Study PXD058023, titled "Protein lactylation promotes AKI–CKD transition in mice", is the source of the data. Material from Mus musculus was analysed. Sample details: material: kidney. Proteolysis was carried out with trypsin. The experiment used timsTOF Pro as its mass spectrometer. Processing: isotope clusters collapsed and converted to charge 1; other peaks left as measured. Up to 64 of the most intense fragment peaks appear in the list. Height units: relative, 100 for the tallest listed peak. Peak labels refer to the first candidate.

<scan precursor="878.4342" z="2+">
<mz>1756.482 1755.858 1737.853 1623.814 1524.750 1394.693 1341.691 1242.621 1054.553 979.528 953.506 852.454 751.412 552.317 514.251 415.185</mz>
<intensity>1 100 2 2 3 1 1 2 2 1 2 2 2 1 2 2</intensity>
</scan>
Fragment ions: 552.317 y_3 +K[hydroxyisobutyryl]YR | 751.412 y_6 +GAA | 852.454 y_7 +T | 953.506 y_8 +T | 1054.553 y_9 +T | 1242.621 y_11 +GM | 1341.691 y_12 +V | 415.185 b_4 | 514.251 b_5 +V | 1623.814 y_15-NH3 | 1755.858 precursor
Likeliest peptide: DAEVVGMTTTGAAK[hydroxyisobutyryl]YR (40%)
Observed mass: 1754.854 Da